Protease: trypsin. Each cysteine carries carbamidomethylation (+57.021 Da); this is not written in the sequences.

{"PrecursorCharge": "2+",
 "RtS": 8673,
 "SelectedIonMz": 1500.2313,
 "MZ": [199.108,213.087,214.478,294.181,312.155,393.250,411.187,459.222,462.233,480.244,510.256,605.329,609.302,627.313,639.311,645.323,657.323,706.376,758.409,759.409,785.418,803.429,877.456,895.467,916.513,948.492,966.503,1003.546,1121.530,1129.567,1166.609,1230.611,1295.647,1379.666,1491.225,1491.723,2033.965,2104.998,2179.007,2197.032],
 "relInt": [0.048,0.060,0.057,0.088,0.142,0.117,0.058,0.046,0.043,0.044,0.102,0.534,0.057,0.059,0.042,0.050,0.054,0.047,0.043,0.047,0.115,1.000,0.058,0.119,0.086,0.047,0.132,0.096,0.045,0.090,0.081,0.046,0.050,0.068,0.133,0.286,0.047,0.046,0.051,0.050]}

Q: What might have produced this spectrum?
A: ELGPTFIHAYTSCNIEYSIPTPDVFK (0.99)

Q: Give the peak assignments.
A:
| m/z | ion |
|---|---|
| 803.429 | y7 |
| 605.329 | y5 |
| 1491.723 | prec-NH3^2+ |
| 312.155 | internal-PDV |
| 1491.225 | prec-H2O^2+ |
| 966.503 | b9 |
| 895.467 | b8 |
| 393.250 | y3 |
| 785.418 | y7-H2O |
| 510.256 | internal-PTPDV |
| 1003.546 | y9 |
| 1129.567 | b10 |
| 294.181 | y2 |
| 916.513 | y8 |
| 1166.609 | y10 |
| 213.087 | internal-PD |
| 627.313 | b6-H2O |
| 411.187 | internal-PTPD |
| 877.456 | b8-H2O |
| 657.323 | internal-PTPDVF |
| 2179.007 | b19-H2O |
| 1295.647 | y11 |
| 2197.032 | b19 |
| 645.323 | b6 |
| 199.108 | internal-PT |
| 948.492 | b9-H2O |
| 2033.965 | y17 |
| 706.376 | y6 |
| 459.222 | internal-PDVF |
| 2104.998 | y18 |
| 1230.611 | b11 |
| 1121.530 | y19^2+ |
| 480.244 | b5-H2O |
| 758.409 | b7 |

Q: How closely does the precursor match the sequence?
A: The expected m/z is 1500.2284, making the error +1.9 ppm.